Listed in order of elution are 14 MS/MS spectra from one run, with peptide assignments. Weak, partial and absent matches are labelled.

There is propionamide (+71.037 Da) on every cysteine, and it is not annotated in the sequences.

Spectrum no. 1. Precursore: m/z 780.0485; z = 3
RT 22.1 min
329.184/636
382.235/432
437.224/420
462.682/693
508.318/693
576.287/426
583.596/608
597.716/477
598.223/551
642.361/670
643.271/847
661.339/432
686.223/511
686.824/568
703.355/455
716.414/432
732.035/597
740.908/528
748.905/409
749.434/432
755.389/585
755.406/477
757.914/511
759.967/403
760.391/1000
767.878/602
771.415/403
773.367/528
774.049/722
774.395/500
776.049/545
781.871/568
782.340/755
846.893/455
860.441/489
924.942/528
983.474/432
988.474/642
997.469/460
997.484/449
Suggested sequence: SGSISGMAGGR[Methyl]GSGGHALHAGSEGVK - 20%; SGSISGMAGGRGSGGHALHAGSE[Methyl]GVK - 10%
Same sequence; the site is what is uncertain.
Neutral mass: 2337.124 Da
Fragment assignments (best match):
732.035: y(24)+++
774.049: parent-H2O+++
988.474: y(22)-H2O++
997.484: y(22)++

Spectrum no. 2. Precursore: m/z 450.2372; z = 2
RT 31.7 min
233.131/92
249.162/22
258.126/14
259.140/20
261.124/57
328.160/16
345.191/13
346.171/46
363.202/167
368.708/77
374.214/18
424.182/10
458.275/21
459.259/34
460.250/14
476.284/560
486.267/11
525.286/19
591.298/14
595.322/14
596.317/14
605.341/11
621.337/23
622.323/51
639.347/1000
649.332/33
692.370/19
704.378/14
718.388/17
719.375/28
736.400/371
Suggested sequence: YPYISTR - 99%
Precursor mass error: +5.5 ppm | Cleavages seen: 4 of 6 | Neutral mass: 898.460 Da
Fragment assignments:
233.131: a(2)
259.140: y(2)-NH3
261.124: b(2)
345.191: y(3)-H2O
346.171: y(3)-NH3
363.202: y(3)
368.708: y(6)++
458.275: y(4)-H2O
459.259: y(4)-NH3
476.284: y(4)
621.337: y(5)-H2O
622.323: y(5)-NH3
639.347: y(5)
718.388: y(6)-H2O
719.375: y(6)-NH3
736.400: y(6)

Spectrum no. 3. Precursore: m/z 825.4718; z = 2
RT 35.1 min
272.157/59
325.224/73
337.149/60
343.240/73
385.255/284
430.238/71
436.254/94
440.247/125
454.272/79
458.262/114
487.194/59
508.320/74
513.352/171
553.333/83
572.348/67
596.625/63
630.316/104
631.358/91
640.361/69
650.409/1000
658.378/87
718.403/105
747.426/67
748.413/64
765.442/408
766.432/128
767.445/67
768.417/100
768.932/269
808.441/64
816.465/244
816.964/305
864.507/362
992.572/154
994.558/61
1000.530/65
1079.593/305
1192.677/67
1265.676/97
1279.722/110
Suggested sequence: LTGVSISQVN[Deamidated]HKPLR - 99%
Precursor mass error: +1.8 ppm | Cleavages seen: 12 of 14 | Neutral mass: 1648.929 Da
Fragment assignments:
272.157: b(3)
385.255: y(3)
440.247: b(5)-H2O
458.262: b(5)
513.352: y(4)
553.333: b(6)-H2O
631.358: y(11)-H2O++
640.361: y(11)++
650.409: y(5)
658.378: b(7)
718.403: y(13)++
748.413: y(6)-NH3
765.442: y(6)
768.417: b(8)-H2O
768.932: y(14)++
816.465: parent-H2O++
816.964: parent-NH3++
864.507: y(7)
992.572: y(8)
1000.530: b(10)
1079.593: y(9)
1192.677: y(10)
1265.676: b(12)
1279.722: y(11)

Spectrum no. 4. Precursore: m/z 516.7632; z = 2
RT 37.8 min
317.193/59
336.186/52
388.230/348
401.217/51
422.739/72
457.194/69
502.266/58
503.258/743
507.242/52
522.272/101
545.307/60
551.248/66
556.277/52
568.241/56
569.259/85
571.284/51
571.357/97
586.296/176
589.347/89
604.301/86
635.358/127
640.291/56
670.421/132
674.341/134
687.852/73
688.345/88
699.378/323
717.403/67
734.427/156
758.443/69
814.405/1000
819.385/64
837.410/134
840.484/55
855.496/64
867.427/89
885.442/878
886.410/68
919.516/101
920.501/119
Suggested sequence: unassigned
Neutral mass: 1031.512 Da

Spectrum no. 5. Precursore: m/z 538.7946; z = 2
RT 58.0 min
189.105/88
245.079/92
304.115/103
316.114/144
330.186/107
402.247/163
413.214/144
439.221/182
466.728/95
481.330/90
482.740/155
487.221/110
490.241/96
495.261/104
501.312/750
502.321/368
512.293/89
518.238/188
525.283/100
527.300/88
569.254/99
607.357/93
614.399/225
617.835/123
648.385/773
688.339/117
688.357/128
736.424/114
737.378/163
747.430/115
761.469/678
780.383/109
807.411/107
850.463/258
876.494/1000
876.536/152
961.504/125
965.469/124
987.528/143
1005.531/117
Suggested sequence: AEDLFVNIR - 99%
Precursor mass error: +7.8 ppm | Cleavages seen: 6 of 8 | Neutral mass: 1075.575 Da
Fragment assignments:
245.079: internal ED
316.114: b(3)
402.247: y(3)
501.312: y(4)
648.385: y(5)
761.469: y(6)
876.494: y(7)
987.528: y(8)-H2O
1005.531: y(8)

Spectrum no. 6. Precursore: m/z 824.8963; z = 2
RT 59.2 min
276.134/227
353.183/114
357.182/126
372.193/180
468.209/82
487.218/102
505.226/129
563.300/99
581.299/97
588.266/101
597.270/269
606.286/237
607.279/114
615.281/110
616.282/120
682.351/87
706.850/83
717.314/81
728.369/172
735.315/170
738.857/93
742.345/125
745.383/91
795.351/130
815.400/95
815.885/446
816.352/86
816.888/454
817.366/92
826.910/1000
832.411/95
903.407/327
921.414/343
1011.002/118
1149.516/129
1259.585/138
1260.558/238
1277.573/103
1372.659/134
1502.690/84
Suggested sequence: FQ[Ammonia-loss]IQDISVETEDNK - 40%; FQIQ[Ammonia-loss]DISVETEDNK - 10%
Same sequence; the site is what is uncertain.
Neutral mass: 1647.778 Da
Fragment assignments (best match):
353.183: internal Q[Ammonia-loss]IQ
372.193: b(3)
468.209: internal Q[Ammonia-loss]IQD
487.218: y(4)-H2O
505.226: y(4)
588.266: y(5)-H2O
597.270: b(5)-H2O
615.281: b(5)
717.314: y(6)-H2O
728.369: b(6)
735.315: y(6)
742.345: y(13)-H2O++
815.400: b(7)
815.885: parent-H2O++
817.366: y(7)-NH3
903.407: y(8)-H2O
921.414: y(8)
1149.516: y(10)
1259.585: y(11)-H2O
1260.558: y(11)-NH3
1277.573: y(11)
1372.659: y(12)-H2O
1502.690: b(13)

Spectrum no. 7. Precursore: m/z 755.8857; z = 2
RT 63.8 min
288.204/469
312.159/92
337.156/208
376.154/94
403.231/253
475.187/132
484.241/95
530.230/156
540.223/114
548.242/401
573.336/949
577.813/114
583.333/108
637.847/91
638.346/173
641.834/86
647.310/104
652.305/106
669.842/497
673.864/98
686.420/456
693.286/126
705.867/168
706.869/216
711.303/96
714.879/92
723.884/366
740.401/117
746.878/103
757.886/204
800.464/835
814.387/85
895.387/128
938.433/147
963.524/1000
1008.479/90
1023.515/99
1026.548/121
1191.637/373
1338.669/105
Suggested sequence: TAM[Oxidation]K[Succinyl]YNLGLDLR - 90%
Precursor mass error: +4.7 ppm | Cleavages seen: 8 of 11 | Neutral mass: 1509.757 Da
Fragment assignments:
288.204: y(2)
376.154: internal M[Oxidation]K[Succinyl]
403.231: y(3)
484.241: b(4)-CH4SO
530.230: b(4)-H2O
548.242: b(4)
573.336: y(5)
669.842: y(10)++
686.420: y(6)
693.286: b(5)-H2O
711.303: b(5)
723.884: parent-CH4SO++
746.878: parent-H2O++
800.464: y(7)
938.433: b(7)
963.524: y(8)
1191.637: y(9)
1338.669: y(10)

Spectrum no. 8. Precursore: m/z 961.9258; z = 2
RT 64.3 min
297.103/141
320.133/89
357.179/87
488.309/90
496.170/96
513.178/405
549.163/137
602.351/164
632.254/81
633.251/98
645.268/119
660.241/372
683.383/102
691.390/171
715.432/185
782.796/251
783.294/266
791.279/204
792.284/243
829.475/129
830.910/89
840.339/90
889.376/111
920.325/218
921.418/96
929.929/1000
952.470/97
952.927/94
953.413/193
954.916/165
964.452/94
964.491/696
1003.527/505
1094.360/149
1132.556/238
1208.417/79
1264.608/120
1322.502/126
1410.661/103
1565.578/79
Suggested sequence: [Formyl]-HMSEFMECNLNELVK - 80%
Neutral mass: 1921.837 Da
Fragment assignments:
297.103: b(2)
488.309: y(4)
513.178: b(4)
602.351: y(5)
660.241: b(5)
715.432: y(6)
782.796: b(12)++
783.294: b(12)++ M+1
791.279: b(6)
829.475: y(7)
920.325: b(7)
952.927: parent-H2O++
953.413: parent-NH3++
1003.527: y(8)
1094.360: b(8)
1132.556: y(9)
1208.417: b(9)
1410.661: y(11)

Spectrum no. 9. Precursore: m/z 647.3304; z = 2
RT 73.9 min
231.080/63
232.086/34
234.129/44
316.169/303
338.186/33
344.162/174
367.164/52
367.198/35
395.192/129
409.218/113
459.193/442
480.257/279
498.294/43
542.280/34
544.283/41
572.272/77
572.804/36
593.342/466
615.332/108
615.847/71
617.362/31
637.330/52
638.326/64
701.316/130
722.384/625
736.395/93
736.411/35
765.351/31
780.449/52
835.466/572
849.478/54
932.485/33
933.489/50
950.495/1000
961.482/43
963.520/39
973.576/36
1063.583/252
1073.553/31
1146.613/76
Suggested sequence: [Formyl]-MALDIEIAAYR - 85%
Precursor mass error: +2.1 ppm | Cleavages seen: 8 of 10 | Neutral mass: 1292.646 Da
Fragment assignments:
231.080: b(2)
316.169: a(3)
338.186: y(2)
344.162: b(3)
409.218: y(3)
459.193: b(4)
480.257: y(4)
544.283: a(5)
572.272: b(5)
593.342: y(5)
638.326: parent-H2O++
701.316: b(6)
722.384: y(6)
835.466: y(7)
932.485: y(8)-H2O
950.495: y(8)
1063.583: y(9)

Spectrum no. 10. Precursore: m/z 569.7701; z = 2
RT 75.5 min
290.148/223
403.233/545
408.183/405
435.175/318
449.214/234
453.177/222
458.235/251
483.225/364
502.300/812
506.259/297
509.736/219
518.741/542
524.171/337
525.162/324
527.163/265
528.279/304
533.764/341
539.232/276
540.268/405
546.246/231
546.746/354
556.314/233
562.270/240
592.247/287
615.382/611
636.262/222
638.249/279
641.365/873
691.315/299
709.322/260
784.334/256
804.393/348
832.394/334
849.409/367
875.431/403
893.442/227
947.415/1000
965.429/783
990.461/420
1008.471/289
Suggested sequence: EIIDLVLDR with an iron(III) ion in place of three protons (+52.911 Da); the site is not settled - 90%
Neutral mass: 1137.526 Da
Fragment assignments:
290.148: y(2)
403.233: y(3)
502.300: y(4)
615.382: y(5)
849.409: b(7)

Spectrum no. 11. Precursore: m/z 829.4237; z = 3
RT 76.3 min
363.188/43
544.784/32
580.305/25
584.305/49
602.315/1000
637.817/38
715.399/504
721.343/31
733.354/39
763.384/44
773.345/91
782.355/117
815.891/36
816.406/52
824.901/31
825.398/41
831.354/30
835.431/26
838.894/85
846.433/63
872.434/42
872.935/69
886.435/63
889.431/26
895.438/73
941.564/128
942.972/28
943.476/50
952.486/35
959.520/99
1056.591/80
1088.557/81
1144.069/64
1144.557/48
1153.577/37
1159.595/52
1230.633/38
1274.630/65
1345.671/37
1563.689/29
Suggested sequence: not identified
Neutral mass: 2485.249 Da

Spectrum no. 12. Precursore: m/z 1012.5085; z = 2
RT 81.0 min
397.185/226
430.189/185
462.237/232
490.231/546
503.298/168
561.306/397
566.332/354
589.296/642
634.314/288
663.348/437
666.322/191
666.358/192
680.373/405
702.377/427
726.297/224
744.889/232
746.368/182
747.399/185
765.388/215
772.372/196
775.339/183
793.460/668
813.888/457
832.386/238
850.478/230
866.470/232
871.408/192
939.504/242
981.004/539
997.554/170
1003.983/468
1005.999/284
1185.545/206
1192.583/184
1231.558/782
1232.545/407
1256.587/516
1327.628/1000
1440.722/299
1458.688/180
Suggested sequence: LGINPANIGFSTLTM[Oxidation]ESDK - 90%
Precursor mass error: +4.6 ppm | Cleavages seen: 7 of 18 | Neutral mass: 2023.002 Da
Fragment assignments:
397.185: internal NPAN
566.332: b(6)
663.348: b(7)-NH3
680.373: b(7)
726.297: y(6)
793.460: b(8)
813.888: y(15)++
850.478: b(9)
997.554: b(10)
1003.983: parent-NH3++
1231.558: y(11)
1327.628: y(12)-NH3
1458.688: y(13)

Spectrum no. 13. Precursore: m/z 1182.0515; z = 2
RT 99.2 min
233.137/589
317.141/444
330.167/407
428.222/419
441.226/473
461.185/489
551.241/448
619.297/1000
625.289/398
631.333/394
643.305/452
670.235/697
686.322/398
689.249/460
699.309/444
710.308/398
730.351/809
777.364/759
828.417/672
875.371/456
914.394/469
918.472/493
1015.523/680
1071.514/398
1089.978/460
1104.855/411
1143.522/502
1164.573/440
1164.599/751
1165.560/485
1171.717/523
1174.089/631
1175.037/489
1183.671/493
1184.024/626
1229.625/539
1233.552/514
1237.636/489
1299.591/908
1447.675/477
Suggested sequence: no peptide assigned
Neutral mass: 2362.088 Da

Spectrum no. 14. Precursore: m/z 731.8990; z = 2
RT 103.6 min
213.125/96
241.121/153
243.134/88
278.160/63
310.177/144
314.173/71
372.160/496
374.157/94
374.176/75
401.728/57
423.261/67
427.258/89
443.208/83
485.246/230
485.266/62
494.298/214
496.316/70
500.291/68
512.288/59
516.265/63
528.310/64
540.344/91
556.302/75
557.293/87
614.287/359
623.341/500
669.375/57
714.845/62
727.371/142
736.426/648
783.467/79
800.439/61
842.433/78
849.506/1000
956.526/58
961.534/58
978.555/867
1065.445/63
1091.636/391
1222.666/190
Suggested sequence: LE[Dehydrated]M[Oxidation]LEIIEAIYK - 90%
Precursor mass error: +3.1 ppm | Cleavages seen: 8 of 11 | Neutral mass: 1461.783 Da
Fragment assignments:
243.134: internal LE
310.177: y(2)
314.173: internal IEA
372.160: b(3)
423.261: y(3)
427.258: internal IIEA
485.246: b(4)
494.298: y(4)
614.287: b(5)
623.341: y(5)
727.371: b(6)
736.426: y(6)
849.506: y(7)
961.534: y(8)-NH3
978.555: y(8)
1091.636: y(9)

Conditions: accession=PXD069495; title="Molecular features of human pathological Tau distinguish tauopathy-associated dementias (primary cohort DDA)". Organism(s): Homo sapiens. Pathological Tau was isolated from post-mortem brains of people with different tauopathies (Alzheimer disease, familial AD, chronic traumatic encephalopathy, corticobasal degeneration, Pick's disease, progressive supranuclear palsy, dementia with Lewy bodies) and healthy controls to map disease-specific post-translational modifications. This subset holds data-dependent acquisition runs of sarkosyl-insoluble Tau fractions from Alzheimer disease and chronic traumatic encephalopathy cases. Experimental condition: material: cerebral cortex; clinical group: chronic traumatic encephalopathy; extract: sarkosyl-insoluble fraction. Cleavage enzyme: trypsin. Run on timsTOF Pro.